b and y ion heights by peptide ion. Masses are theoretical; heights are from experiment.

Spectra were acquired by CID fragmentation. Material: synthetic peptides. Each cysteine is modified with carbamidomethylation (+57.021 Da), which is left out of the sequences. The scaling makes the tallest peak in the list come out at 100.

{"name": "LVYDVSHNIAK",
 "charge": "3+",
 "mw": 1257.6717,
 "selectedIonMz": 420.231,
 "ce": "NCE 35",
 "x": [523.767, 573.301, 213.160, 384.722, 442.235, 669.368, 768.436, 491.250, 376.223, 335.188, 445.277, 582.336, 291.672, 331.234, 147.113, 218.150, 407.708, 883.463, 464.730, 556.790, 590.318, 928.452, 223.142, 1041.536, 677.350, 166.121, 1046.526, 814.409],
 "intensity": [100.0, 12.1, 9.5, 3.2, 2.5, 0.8, 0.6, 0.5, 0.5, 0.4, 0.4, 0.4, 0.3, 0.3, 0.2, 0.2, 0.2, 0.1, 0.1, 0.1, 0.1, 0.1, 0.1, 0.1, 0.1, 0.1, 0.1, 0.1],
 "annotation": ["y9++", "y10++", "b2", "y7++", "y8++", "y6", "y7", "b4", "b3", "y6++", "y4", "y5", "y5++", "y3", "y1", "y2", "b7++", "y8", "b8++", "b10++", "b5", "b8", "y4++", "b9", "b6", "y3++", "y9", "b7"]}

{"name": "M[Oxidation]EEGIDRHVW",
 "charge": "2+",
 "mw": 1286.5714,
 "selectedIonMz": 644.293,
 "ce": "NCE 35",
 "x": [542.248, 492.714, 984.420, 597.326, 882.458, 304.166, 506.254, 712.353, 691.260, 406.128, 277.085, 441.224, 1011.501, 205.097, 847.361, 576.233, 463.149, 825.437, 424.184, 1083.489, 413.222, 1140.543],
 "intensity": [100.0, 65.8, 22.8, 20.2, 17.0, 12.1, 10.2, 9.7, 9.4, 8.4, 6.4, 5.0, 4.8, 4.8, 4.8, 4.7, 4.2, 3.8, 3.7, 2.9, 1.2, 0.5],
 "annotation": ["b9++", "b8++", "b8", "y4", "y7", "y2", "y8++", "y5", "b6", "b3", "b2", "y3", "y8", "y1", "b7", "b5", "b4", "y6", "b7++", "b9", "y6++", "y9"]}

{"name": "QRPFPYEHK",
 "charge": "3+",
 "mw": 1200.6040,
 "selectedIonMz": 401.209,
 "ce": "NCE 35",
 "x": [529.288, 395.206, 337.169, 576.278, 673.330, 313.674, 528.257, 459.229, 459.727, 413.214, 265.148, 284.172, 537.280, 285.167, 382.220, 147.113, 918.447, 789.404, 142.589, 143.087, 410.703, 917.452, 191.614, 820.399, 207.111, 626.341],
 "intensity": [100.0, 76.7, 71.1, 60.0, 46.6, 42.4, 26.5, 15.6, 15.6, 14.7, 14.7, 11.3, 11.2, 8.6, 6.3, 5.1, 2.3, 1.6, 1.6, 1.6, 1.0, 0.8, 0.7, 0.6, 0.5, 0.4],
 "annotation": ["b4", "b6++", "y5++", "y4", "y5", "b5++", "b8++", "y7++", "b7++", "y3", "b4++", "y2", "y8++", "b2", "b3", "y1", "b7", "b6", "y2++", "b2++", "y6++", "y7", "b3++", "y6", "y3++", "b5"]}

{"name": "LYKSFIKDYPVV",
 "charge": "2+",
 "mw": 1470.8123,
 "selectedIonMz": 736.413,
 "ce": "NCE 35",
 "x": [677.874, 598.340, 1067.577, 1158.619, 752.434, 720.393, 833.477, 314.207, 477.271, 995.556, 628.340, 980.545, 492.282, 639.350, 679.871, 1195.672, 880.529, 534.292, 579.813, 405.250, 277.155, 592.298, 417.242, 1354.741, 217.155, 498.282, 1255.672, 1358.735],
 "intensity": [100.0, 43.2, 39.1, 36.6, 23.5, 19.4, 15.8, 15.8, 15.7, 13.5, 12.7, 11.7, 10.5, 10.0, 9.1, 6.7, 6.3, 5.8, 5.0, 4.9, 3.5, 1.3, 1.1, 0.8, 0.4, 0.4, 0.3, 0.3],
 "annotation": ["b11++", "y10++", "y9", "b9", "b6", "y6", "y7", "y3", "y4", "b8", "b10++", "y8", "b4", "b5", "y11++", "y10", "b7", "y9++", "b9++", "b3", "b2", "y5", "y7++", "b11", "y2", "b8++", "b10", "y11"]}

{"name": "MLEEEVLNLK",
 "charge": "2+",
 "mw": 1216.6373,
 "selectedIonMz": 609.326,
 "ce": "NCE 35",
 "x": [973.520, 844.412, 844.477, 487.264, 487.324, 586.392, 374.174, 374.240, 715.435, 731.328, 245.132, 503.217, 543.806, 632.260, 1086.604, 1071.539, 958.455, 260.197, 358.221, 422.742, 293.700],
 "intensity": [100.0, 60.9, 60.9, 45.9, 45.9, 45.6, 41.9, 41.9, 31.8, 25.1, 21.4, 16.6, 11.8, 11.5, 10.5, 9.4, 9.2, 6.0, 1.9, 0.8, 0.4],
 "annotation": ["y8", "b7", "y7", "y8++", "y4", "y5", "b3", "y3", "y6", "b6", "b2", "b4", "y9++", "b5", "y9", "b9", "b8", "y2", "y6++", "y7++", "y5++"]}

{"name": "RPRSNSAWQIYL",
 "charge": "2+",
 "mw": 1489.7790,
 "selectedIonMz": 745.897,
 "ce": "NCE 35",
 "x": [680.349, 542.276, 598.818, 1237.632, 254.161, 478.246, 1334.685, 295.165, 769.406, 611.337, 955.486, 1083.544, 410.262, 1196.628, 536.308, 385.207, 698.369, 497.294, 408.249, 619.320, 1081.531, 994.499, 880.456, 793.424, 1359.692],
 "intensity": [100.0, 84.6, 49.7, 13.5, 7.6, 7.3, 7.2, 6.9, 3.9, 3.8, 3.6, 3.6, 3.1, 2.0, 2.0, 1.9, 1.7, 1.6, 1.1, 1.0, 0.8, 0.5, 0.5, 0.3, 0.2],
 "annotation": ["b11++", "b9++", "b10++", "y10", "b2", "b8++", "y11", "y2", "b7", "b5", "b8", "b9", "b3", "b10", "y4", "b7++", "b6", "b4", "y3", "y10++", "y9", "y8", "y7", "y6", "b11"]}

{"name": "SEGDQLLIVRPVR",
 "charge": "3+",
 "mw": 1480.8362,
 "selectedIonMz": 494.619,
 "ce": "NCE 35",
 "x": [633.388, 217.082, 483.335, 547.364, 604.835, 604.877, 697.909, 313.708, 389.130, 274.103, 274.187, 743.357, 630.273, 517.189, 264.174, 626.410, 175.119, 527.341, 654.370, 556.309, 856.441, 739.494, 186.124, 852.578, 955.509, 1093.720, 965.662, 1208.663, 1208.747, 1111.611],
 "intensity": [100.0, 31.9, 21.8, 12.4, 7.3, 7.3, 4.9, 3.9, 2.9, 2.0, 2.0, 1.4, 1.2, 0.8, 0.8, 0.6, 0.3, 0.3, 0.3, 0.3, 0.2, 0.1, 0.1, 0.1, 0.1, 0.1, 0.1, 0.1, 0.1, 0.1],
 "annotation": ["y11++", "b2", "y8++", "y9++", "b11++", "y10++", "y12++", "y5++", "b4", "b3", "y2", "b7", "b6", "b5", "y4++", "y5", "y1", "y4", "b12++", "b10++", "b8", "y6", "y3++", "y7", "b9", "y9", "y8", "b11", "y10", "b10"]}